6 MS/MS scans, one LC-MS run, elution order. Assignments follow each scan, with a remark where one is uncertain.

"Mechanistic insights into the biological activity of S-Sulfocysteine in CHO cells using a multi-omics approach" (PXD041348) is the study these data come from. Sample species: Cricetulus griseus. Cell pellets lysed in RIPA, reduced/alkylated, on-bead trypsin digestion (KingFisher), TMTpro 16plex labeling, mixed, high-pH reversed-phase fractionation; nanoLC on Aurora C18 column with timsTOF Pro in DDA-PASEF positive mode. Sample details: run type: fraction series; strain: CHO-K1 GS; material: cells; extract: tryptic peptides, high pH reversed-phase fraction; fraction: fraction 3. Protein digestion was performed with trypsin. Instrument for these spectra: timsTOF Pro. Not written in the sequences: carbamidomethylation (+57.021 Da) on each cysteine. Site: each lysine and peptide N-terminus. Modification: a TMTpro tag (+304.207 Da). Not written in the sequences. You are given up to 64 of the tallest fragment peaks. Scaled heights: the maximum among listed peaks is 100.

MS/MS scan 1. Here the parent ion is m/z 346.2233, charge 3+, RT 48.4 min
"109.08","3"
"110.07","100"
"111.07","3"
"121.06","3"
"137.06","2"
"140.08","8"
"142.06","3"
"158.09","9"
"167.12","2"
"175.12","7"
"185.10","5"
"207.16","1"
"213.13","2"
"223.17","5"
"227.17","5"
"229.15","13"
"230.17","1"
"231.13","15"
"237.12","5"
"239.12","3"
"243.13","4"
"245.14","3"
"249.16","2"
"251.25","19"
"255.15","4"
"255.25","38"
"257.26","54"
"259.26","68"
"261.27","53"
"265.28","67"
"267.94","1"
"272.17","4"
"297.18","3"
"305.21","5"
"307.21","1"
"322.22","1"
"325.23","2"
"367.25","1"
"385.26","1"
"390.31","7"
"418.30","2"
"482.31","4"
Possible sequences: not identified

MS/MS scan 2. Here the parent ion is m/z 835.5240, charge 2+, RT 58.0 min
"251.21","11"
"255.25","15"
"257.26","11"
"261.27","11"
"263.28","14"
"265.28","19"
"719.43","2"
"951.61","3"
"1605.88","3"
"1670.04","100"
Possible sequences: no confident match

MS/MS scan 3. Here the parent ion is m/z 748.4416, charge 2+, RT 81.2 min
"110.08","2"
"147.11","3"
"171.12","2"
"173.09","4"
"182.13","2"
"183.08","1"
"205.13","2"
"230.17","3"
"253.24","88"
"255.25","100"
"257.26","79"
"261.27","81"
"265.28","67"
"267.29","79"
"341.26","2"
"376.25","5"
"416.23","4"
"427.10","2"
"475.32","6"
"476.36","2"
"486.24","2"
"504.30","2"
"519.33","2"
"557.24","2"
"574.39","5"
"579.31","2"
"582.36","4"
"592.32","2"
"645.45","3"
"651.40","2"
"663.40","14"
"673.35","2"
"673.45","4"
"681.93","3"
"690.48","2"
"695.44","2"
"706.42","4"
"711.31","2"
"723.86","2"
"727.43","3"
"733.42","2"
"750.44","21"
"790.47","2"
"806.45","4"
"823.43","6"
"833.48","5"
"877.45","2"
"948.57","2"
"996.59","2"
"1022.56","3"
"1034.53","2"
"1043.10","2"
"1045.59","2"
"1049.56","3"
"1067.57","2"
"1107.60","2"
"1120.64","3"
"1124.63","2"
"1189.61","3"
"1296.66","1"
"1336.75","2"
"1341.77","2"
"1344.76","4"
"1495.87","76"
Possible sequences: unassigned

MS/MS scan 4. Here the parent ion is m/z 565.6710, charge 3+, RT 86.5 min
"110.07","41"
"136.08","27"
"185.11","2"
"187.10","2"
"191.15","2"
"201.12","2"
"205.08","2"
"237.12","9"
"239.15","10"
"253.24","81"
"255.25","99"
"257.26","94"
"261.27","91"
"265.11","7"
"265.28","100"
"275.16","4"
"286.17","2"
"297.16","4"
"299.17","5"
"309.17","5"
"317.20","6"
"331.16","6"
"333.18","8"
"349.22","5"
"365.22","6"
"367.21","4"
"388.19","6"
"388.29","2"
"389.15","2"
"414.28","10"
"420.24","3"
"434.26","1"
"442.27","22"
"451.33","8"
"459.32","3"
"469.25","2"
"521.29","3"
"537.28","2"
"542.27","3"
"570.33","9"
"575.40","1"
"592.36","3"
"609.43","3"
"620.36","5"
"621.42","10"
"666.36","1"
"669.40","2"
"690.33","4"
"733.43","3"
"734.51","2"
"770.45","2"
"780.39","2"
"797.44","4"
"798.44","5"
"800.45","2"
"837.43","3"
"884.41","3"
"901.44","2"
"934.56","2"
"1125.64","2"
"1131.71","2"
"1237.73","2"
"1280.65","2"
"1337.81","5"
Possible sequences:
  HQVEYLGLK (likely)
Identified fragments: 110.07 is H immonium | 136.08 is Y immonium | 414.28 is a1 | 442.27 is b1 | 451.33 is y1 | 570.33 is b2 | 621.42 is y3 | 669.40 is b3 | 734.51 is y4 | 770.45 is a4 | 798.44 is b4

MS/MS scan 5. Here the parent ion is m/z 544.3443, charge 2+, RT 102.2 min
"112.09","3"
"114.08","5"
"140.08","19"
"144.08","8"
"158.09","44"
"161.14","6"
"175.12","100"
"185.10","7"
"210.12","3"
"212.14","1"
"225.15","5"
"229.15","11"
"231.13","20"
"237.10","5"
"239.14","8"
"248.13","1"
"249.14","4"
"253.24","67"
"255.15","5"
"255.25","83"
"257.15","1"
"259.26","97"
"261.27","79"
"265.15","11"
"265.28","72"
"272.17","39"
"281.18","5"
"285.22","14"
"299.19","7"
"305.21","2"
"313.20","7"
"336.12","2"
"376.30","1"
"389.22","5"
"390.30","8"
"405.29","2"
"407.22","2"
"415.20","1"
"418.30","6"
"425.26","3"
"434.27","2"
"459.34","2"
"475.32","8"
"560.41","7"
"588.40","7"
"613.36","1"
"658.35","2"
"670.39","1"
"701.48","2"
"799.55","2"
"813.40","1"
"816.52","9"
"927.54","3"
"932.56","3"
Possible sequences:
  IGLLDPR (likely)
Identified fragments: 112.09 is R-NH3 immonium | 158.09 is y1-NH3 | 175.12 is y1 | 255.15 is y2-NH3 | 272.17 is y2 | 305.21 is tag ion | 390.30 is a1 | 418.30 is b1 | 475.32 is b2 | 560.41 is a3 | 588.40 is b3 | 613.36 is y5 | 670.39 is y6 | 701.48 is b4 | 816.52 is b5

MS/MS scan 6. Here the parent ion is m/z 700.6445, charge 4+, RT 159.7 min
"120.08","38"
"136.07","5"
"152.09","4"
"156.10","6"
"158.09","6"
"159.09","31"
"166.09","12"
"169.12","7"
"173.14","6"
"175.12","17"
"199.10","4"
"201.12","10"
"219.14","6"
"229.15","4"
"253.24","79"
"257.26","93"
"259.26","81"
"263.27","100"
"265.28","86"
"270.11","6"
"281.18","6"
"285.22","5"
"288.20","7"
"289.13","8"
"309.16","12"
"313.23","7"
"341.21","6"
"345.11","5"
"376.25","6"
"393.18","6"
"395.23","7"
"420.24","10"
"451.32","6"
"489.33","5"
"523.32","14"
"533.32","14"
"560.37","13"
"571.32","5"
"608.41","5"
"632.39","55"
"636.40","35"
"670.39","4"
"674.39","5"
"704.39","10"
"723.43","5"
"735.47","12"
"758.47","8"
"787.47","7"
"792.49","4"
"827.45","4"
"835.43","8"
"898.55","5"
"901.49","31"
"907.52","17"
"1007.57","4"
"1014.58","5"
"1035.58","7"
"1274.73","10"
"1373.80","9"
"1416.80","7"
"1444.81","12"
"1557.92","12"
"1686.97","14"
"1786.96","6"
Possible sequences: unknown
Several fragments fit a peptide of similar m/z: DIVPGDIVEIAVGDKVPADIR/4 at m/z 700.66, with 175.12 is y1 | 288.20 is y2 | 533.32 is b2 | 571.32 is y5 | 632.39 is b3 | 670.39 is y6 | 901.49 is b6 | 1014.58 is b7 | 1274.73 is y9 | 1373.80 is y10 | 1557.92 is y12 | 1686.97 is y13